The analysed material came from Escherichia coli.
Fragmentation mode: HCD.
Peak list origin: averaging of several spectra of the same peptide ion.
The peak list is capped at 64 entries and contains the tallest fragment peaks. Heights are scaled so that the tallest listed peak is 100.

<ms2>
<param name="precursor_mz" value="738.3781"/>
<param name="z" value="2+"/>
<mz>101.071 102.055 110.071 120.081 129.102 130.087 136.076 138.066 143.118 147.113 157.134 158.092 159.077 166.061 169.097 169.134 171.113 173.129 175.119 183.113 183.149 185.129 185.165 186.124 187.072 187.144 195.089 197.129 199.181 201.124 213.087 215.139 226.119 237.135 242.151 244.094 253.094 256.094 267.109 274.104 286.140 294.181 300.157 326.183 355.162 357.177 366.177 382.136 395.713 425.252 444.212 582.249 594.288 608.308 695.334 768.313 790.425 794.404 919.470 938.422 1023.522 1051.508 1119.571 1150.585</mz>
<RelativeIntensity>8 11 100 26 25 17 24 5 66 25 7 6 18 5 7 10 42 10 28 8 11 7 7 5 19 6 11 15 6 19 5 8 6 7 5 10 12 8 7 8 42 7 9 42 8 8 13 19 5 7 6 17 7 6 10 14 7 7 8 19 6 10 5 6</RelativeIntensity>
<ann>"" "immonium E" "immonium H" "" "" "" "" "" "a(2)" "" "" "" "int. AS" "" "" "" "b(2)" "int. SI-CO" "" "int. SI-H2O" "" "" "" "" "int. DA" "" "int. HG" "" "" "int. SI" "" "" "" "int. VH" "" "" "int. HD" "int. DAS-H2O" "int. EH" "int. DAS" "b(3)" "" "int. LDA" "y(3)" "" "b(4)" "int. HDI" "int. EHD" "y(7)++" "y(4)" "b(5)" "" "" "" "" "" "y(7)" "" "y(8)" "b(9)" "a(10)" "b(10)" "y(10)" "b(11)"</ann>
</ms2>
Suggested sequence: GLDASIEHDIVHGL
Est. probability: 99%
Other possibilities: none close
Elemental formula: C64H102N18O22
Intensity explained: 61%
Protein: Glutamine--fructose-6-phosphate aminotransferase [isomerizing] (glmS, P17169)
Protein positions: 425-438
Species: Escherichia coli
Residues the ladder does not order: G1-L2, H8-D9, H12-L14